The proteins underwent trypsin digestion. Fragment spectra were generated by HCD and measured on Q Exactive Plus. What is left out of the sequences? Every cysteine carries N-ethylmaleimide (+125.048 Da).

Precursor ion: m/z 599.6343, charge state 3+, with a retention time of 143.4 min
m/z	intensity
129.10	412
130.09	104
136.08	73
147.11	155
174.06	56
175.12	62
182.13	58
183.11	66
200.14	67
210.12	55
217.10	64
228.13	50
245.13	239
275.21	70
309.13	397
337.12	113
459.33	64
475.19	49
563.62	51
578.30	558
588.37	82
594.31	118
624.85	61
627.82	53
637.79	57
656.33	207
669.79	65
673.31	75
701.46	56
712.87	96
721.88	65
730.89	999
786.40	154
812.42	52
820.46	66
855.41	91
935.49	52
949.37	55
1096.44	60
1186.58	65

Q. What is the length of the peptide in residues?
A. 14 residues.

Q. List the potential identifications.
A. (+42.01)-MYPDRDEFLEALKK (0.85); else none of these (0.15)

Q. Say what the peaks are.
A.
y1+: 147.11
y2+: 275.21
y4+: 459.33
y5+: 588.37
y6+: 701.46
y10++: 624.85
y12++: 730.89
y13++: 812.42
b1+: 174.06
b2+: 337.12
b7+: 949.37
b7++: 475.19
b8+: 1096.44
b10++: 669.79
y1-H2O+: 129.10
y1-NH3+: 130.09
y12-H2O++: 721.88
a2+: 309.13
imm(Y): 136.08